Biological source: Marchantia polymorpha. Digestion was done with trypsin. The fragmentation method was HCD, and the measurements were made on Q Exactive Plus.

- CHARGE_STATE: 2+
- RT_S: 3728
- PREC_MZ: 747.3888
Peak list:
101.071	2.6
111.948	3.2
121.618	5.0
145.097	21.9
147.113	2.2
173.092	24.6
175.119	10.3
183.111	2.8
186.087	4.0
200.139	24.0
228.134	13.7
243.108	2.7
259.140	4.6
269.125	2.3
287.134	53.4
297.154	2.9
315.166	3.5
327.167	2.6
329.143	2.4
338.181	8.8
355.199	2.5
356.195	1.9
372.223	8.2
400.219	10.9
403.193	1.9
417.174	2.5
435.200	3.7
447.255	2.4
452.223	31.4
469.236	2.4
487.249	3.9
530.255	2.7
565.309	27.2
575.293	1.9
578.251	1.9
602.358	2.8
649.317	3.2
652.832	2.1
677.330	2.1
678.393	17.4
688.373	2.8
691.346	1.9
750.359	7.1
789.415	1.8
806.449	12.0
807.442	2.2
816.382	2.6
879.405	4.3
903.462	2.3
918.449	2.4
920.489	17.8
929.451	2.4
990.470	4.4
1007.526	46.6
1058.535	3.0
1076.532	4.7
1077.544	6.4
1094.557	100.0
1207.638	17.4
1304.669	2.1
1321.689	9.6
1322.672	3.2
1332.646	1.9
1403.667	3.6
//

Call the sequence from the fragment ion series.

For the precursor at m/z 747.3888 in charge state 2+, the neutral mass is 1492.763 Da.

y series, reading in from the C-terminus, initial value water plus a proton (19.018):
y1 175.119: +156.101 = R
y2 338.181: +163.062 = Y
y3 452.223: +114.042 = N
y4 565.309: +113.086 = L/I
y5 678.393: +113.084 = L/I
y6 806.449: +128.056 = Q
y7 920.489: +114.040 = N
y8 1007.526: +87.037 = S
y9 1094.557: +87.031 = S
y10 1207.638: +113.081 = L/I
y11 1321.689: +114.051 = N
Spacing between the final y ion and MH+: 172.08 = possibly A + T

With a proton (1.007) as the starting point, the b ladder from the N-terminus reads:
b2 173.092: +172.085 = possibly A + T
b3 287.134: +114.042 = N
b4 400.219: +113.085 = L/I
b5 487.249: +87.030 = S
b? 816.382: +329.133 = a gap that this step does not resolve

From these steps alone: [172.085]NLSSNQLLNYR. Each L may be isoleucine.

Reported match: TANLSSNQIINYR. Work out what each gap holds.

172.085 Da is TA, whose residues add up to 172.085.
The peptide's calculated mass is 1492.763 Da.

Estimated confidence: 99%
Identified fragments: imm(Q) 101.071, a2 145.097, b2 173.092, y1 175.119, int. AN 186.087, int. NL-CO 200.139, int. NL 228.134, int. NQ 243.108, a3 259.140, b3-H2O 269.125, b3 287.134, int. NLS-H2O 297.154, int. NLS 315.166, y2 338.181, int. NQI 356.195, a4 372.223, b4 400.219, int. SSNQ 417.174, y3-NH3 435.200, y3 452.223, b5-H2O 469.236, b5 487.249, y4 565.309, y11-NH3++ 652.832, y5 678.393, y6 806.449, b8 816.382, y7-NH3 903.462, y7 920.489, y8 1007.526, y9 1094.557, y10 1207.638, y11-NH3 1304.669, y11 1321.689